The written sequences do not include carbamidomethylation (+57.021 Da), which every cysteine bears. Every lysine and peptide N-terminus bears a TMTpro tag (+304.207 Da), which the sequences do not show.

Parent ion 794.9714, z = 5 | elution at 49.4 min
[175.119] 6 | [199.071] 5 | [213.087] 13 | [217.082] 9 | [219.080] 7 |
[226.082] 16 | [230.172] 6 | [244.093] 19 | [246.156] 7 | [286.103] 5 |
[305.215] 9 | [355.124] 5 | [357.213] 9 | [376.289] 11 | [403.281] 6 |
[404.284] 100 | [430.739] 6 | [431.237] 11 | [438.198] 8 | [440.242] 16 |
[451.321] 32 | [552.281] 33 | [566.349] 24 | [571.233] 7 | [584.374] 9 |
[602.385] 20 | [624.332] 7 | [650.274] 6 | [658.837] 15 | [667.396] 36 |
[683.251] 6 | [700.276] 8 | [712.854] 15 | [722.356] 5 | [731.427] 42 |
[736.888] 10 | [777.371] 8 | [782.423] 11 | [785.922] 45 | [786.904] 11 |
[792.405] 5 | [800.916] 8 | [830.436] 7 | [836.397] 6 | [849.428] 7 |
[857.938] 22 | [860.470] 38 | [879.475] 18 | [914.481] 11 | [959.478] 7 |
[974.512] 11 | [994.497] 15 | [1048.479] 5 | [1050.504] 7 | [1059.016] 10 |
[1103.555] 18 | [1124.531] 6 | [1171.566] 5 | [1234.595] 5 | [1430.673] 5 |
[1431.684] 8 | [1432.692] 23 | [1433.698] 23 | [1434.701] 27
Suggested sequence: VPTEENEMSSEADMECLNQRPPENPDTDK
Conf.: confident
Mods: only the fixed ones
Calculated mass: 3969.8164 Da
Matched intensity: 67%
Protein match: Heat shock protein 105 kDa (HSPH1, Q92598)
Species: Homo sapiens
Assignments:
y1 451.32
y2 566.35
y3 667.40
y4 782.42
y5 879.48
y5^2 440.24
y9^2 658.84
y10^2 736.89
y11^2 800.92
y12^2 857.94
y13^2 914.48
y14^2 994.50
y15^2 1059.02
y16^2 1124.53
b1 404.28
b3 602.39
b4 731.43
b5 860.47
b6 974.51
b7 1103.56
b8 1234.60
y5-H2O^2 431.24
y11-NH3^2 792.41
y12-NH3^2 849.43
y15-NH3^2 1050.50
b3-H2O 584.37
a1 376.29
int(SE-H2O) 199.07
int(PD) 213.09
int(SE) 217.08
int(MS) 219.08
int(EN-H2O) 226.08
int(EN) 244.09
int(PPEN) 438.20
int(PTEEN) 571.23
int(PTEENE) 700.28
cleaved tag 305.22

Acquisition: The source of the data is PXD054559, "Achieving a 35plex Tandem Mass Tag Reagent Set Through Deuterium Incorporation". Derived from Homo sapiens. Recorded for this sample: material: cells. The protease used was trypsin. Tandem mass spectra were obtained by HCD.